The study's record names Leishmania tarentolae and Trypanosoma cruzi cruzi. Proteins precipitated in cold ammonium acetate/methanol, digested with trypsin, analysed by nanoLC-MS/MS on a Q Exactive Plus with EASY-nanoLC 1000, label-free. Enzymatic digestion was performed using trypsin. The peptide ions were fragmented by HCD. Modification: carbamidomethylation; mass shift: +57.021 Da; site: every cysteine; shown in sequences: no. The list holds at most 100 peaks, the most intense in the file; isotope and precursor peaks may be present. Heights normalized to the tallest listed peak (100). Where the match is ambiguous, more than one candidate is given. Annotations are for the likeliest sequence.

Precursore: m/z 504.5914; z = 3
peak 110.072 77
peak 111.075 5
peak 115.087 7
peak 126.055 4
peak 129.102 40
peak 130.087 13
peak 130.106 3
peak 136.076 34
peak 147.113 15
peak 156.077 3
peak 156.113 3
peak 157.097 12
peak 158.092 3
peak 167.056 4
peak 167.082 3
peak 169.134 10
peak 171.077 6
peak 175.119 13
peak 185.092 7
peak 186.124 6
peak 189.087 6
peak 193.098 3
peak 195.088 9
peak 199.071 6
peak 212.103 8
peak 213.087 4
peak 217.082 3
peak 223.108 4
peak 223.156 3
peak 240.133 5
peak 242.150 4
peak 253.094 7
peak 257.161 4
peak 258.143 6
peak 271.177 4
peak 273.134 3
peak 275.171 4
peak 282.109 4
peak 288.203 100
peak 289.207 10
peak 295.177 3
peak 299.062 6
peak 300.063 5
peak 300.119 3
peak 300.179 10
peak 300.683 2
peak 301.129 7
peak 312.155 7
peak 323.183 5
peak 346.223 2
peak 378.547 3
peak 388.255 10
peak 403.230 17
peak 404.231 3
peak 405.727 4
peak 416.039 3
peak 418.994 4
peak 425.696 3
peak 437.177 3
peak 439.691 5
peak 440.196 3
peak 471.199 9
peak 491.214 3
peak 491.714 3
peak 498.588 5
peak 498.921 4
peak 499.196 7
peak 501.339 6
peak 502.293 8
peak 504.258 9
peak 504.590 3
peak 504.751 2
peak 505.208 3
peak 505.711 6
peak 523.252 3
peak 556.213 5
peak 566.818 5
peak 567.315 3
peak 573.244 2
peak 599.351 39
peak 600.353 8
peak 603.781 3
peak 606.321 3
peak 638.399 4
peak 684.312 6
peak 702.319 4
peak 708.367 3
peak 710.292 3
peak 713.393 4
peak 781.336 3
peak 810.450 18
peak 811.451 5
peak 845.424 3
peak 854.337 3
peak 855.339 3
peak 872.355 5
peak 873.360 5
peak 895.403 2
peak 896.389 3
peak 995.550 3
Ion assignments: 288.203 = y2+; 110.072 = Imm-H; 599.351 = y5+; 136.076 = Imm-Y; 810.450 = y7+; 403.230 = y3+; 175.119 = y1+; 289.207 = y2+ isotope; 300.179 = y5++; 195.088 = int(HG); 212.103 = int(PN); 600.353 = y5+ isotope; 502.293 = y4+; 312.155 = int(PVD); 301.129 = int(YH); 499.196 = b4-H2O+; 199.071 = b2-H2O+; 189.087 = a2+; 186.124 = int(GK); 684.312 = b6-H2O+; 566.818 = y10++; 111.075 = Imm-H isotope; 323.183 = int(HGK); 556.213 = b5-H2O+; 811.451 = y7+ isotope; 498.588 = precursor-H2O+++; 713.393 = y6+; 702.319 = b6+; 498.921 = precursor-H2O+++ isotope; 405.727 = y7++; 271.177 = y2-NH3+; 217.082 = b2+; 896.389 = b8-NH3+; 504.590 = precursor+++; 567.315 = y10++ isotope; 603.781 = b11-H2O++; 158.092 = y1-NH3+; 273.134 = int(YH-CO); 523.252 = int(PNPVD); 404.231 = y3+ isotope; 895.403 = b8-H2O+; 300.683 = y5++ isotope
Plausible peptides:
1. ESYHGKPNPVDLR, probability 0.99
Mods: none | Molecular formula: C66H102N20O21 | Theoretical neutral mass: 1510.7528 Da | Matched intensity: 61% | Backbone bonds with an ion: 9 of 12
Probable second peptide in the scan: SPDHGYSQHILQK (3+), giving 147.113 = y1+; 185.092 = b2+; 275.171 = y2+; 300.119 = b3+; 388.255 = y3+; 437.177 = b4+; 501.339 = y4+; 638.399 = y5+; 872.355 = b8+